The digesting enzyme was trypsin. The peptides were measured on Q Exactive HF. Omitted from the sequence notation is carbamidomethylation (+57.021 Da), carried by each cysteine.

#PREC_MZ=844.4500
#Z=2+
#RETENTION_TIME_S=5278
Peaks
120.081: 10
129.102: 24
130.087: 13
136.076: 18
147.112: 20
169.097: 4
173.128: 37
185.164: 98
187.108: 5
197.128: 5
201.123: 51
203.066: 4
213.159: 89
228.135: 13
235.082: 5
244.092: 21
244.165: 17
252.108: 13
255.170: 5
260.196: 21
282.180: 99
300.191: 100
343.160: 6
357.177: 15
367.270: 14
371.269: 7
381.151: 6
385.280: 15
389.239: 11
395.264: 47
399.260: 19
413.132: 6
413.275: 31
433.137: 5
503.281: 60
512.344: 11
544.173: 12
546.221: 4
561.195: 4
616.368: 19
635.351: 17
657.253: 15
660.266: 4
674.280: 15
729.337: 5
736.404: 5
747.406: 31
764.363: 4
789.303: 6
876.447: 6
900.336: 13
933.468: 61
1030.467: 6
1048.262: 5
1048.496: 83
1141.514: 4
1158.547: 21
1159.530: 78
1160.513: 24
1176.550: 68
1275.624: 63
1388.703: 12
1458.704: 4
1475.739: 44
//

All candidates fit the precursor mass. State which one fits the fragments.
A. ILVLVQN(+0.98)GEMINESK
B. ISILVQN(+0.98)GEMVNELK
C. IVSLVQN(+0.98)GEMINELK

Choice C (IVSLVQN(+0.98)GEMINELK). How many b and y ions does each candidate match? 1 for A, 5 for B and 17 for C.

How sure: confident, 99%
Fragment assignments:
129.102  y1-H2O
130.087  y1-NH3
147.112  y1
169.097  internal VS-H2O
173.128  internal SL-CO
185.164  a2
187.108  internal VS
201.123  internal SL
213.159  b2
228.135  internal VQ
244.092  internal QN(+0.98)
260.196  y2
282.180  b3-H2O
300.191  b3
343.160  internal VQN(+0.98)
357.177  internal INE
385.280  a4
389.239  y3
395.264  b4-H2O
399.260  internal VSLV
413.275  b4
433.137  internal N(+0.98)GEM
503.281  y4
512.344  b5
616.368  y5
747.406  y6
876.447  y7
933.468  y8
1048.496  y9
1158.547  y10-H2O
1159.530  y10-NH3
1176.550  y10
1275.624  y11
1388.703  y12
1458.704  y13-NH3
1475.739  y13